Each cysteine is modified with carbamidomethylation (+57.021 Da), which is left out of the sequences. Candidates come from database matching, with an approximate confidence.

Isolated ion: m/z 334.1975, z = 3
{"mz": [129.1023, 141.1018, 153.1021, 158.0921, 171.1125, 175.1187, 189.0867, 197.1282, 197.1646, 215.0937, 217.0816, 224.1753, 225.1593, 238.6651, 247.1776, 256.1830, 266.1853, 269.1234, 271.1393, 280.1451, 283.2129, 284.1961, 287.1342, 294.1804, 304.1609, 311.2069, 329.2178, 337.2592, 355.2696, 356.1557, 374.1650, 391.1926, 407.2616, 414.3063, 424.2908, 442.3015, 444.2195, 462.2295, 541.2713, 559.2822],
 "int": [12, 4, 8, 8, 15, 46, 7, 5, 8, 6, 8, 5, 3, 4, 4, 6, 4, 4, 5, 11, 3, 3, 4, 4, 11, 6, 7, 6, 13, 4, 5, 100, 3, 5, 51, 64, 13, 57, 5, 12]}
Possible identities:
1. KLISPASER, 99%
PTMs: none | Chemical formula: C43H77N13O14 | Calculated mass: 999.5713 Da | Precursor error: -0.6 ppm | Bond coverage: 6 of 8 | Order not fixed by the main ion series: K1-I3
Ions assigned:
  158.0921 y1-NH3
  175.1187 y1
  189.0867 int SE-CO
  217.0816 int SE
  224.1753 b2-H2O
  225.1593 b2-NH3
  271.1393 y5-H2O++
  280.1451 y5++
  287.1342 y2-NH3
  304.1609 y2
  337.2592 b3-H2O
  355.2696 b3
  374.1650 y3-NH3
  391.1926 y3
  414.3063 a4
  424.2908 b4-H2O
  442.3015 b4
  444.2195 y4-H2O
  462.2295 y4
  541.2713 y5-H2O
  559.2822 y5

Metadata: Conditions of this sample: organism: microbial mat metagenome (Epsilon- and Gammaproteobacteria); material: filamentous microbial biofilm; setting: shallow-water marine gas vent, about 3 m depth; extract: total protein, Laemmli buffer and urea, in-gel trypsin digest; method: label-free nanoLC-MS/MS, C18, Q Exactive HF, data-dependent acquisition. Proteins were digested with trypsin.